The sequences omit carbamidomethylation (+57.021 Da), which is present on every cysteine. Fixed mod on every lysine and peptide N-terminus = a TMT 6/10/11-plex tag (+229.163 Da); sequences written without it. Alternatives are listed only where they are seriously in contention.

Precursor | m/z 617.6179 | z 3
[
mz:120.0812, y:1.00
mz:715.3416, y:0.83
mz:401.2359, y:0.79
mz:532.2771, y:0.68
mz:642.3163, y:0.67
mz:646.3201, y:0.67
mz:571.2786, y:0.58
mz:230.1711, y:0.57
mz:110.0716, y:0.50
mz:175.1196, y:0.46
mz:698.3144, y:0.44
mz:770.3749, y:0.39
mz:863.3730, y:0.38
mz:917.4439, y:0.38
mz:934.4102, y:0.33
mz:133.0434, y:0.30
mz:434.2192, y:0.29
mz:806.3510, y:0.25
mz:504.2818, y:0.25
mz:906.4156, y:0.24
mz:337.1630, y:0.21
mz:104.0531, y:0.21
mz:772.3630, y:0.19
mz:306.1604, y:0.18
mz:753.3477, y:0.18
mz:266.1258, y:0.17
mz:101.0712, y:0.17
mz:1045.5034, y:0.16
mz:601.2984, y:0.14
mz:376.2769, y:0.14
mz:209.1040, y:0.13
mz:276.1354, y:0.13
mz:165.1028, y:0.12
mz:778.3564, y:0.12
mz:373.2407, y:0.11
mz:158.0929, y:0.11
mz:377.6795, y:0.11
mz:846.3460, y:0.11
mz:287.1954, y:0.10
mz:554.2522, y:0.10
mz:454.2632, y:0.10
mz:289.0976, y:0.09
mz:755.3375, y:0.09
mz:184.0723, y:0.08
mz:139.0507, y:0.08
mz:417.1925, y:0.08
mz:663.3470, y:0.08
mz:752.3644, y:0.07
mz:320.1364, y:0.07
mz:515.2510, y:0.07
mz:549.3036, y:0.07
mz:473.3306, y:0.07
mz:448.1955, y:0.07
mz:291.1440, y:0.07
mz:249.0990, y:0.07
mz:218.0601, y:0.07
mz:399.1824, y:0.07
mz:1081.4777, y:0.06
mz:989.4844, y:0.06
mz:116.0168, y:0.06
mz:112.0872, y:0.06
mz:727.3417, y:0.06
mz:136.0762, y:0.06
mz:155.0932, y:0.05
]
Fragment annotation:
  175.1196 y1 +R
  306.1604 y2 +M
  434.2192 y3 +Q
  571.2786 y4 +H
  642.3163 y5 +A
  770.3749 y6 +Q
  917.4439 y7 +F
  1045.5034 y9 +GA
  287.1954 b1 +G
  401.2359 b2 +N
  532.2771 b3 +M
  646.3201 b4 +N
  806.3510 b5 +C
  863.3730 b6 +G
  934.4102 b7 +A
  1081.4777 b8 +F
  158.0929 y1-NH3
  417.1925 y3-NH3
  554.2522 y4-NH3
  753.3477 y6-NH3
  515.2510 b3-NH3
  846.3460 b6-NH3
  373.2407 a2
  504.2818 a3
  778.3564 a5
  906.4156 a7
  209.1040 AH internal
  218.0601 CG internal
  266.1258 HQ internal
  276.1354 FQ internal
  289.0976 CGA internal
  337.1630 QAH internal
  101.0712 imm(Q)
  104.0531 imm(M)
  110.0716 imm(H)
  112.0872 imm(R-NH3)
  120.0812 imm(F)
  133.0434 imm(C(cam))
  230.1711 whole tag
Top candidate: GNMNCGAFQAHQMR, 99%
Molecular formula: C72[13C]4H120N25[15N]O22S3 | Theoretical neutral mass: 1849.8337 Da | Backbone bonds with an ion: 13 of 13 | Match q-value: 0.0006 | Species: Homo sapiens | Neutral mass: 1849.832 Da

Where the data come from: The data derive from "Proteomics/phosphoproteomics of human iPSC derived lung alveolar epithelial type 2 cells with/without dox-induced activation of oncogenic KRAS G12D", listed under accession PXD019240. organism=Homo sapiens. Conditions of this sample: strain: iPSC line with NKX2-1 GFP and SFTPC tdTomato reporters; material: iPSC-derived alveolar epithelial type 2 cells; genotype: doxycycline-inducible KRAS G12D in AAVS1; extract: whole proteome; tmt mix: doxycycline vs vehicle. Protein digestion was performed with trypsin. What were the spectra measured on? Q Exactive HF-X. These are deconvoluted peaks, so an ion of higher charge, the precursor included, can appear at its 1+ m/z.